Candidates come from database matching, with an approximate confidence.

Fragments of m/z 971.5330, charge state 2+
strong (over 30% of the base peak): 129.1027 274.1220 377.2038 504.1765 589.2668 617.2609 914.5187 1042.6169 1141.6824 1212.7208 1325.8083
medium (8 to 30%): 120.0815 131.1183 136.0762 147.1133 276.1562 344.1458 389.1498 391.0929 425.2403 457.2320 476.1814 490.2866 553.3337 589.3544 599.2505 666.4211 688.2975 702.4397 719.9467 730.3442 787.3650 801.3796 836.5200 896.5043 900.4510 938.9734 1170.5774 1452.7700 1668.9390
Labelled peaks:
  129.1027 y1-H2O
  147.1133 y1
  274.1220 b2
  276.1562 y2
  344.1458 internal DDI
  377.2038 y3
  389.1498 b3
  391.0929 internal C[Carbamidomethyl]DD
  425.2403 internal PDLV
  457.2320 internal DDII
  476.1814 a4
  490.2866 y4
  504.1765 b4
  589.2668 a5
  589.3544 y5
  599.2505 b5-H2O
  617.2609 b5
  702.4397 y6
  719.9467 y13++
  730.3442 b6
  801.3796 b7
  896.5043 y8-H2O
  900.4510 b8
  914.5187 y8
  1042.6169 y9
  1141.6824 y10
  1212.7208 y11
  1325.8083 y12
  1452.7700 b13
  1668.9390 y15
Top candidate: LC[Carbamidomethyl]DDIIAVKPDLVITEK [very strong]
Modified residues: carbamidomethylation on C2 | Explained intensity: 87% | Neutral mass: 1941.051 Da

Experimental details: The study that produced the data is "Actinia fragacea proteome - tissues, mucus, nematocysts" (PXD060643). Sample species: Actinia fragacea. Conditions of this sample: extract: SDT buffer protein extract, trypsin digest. Protease used: trypsin. Precursors were fragmented using HCD; instrument: Q Exactive HF.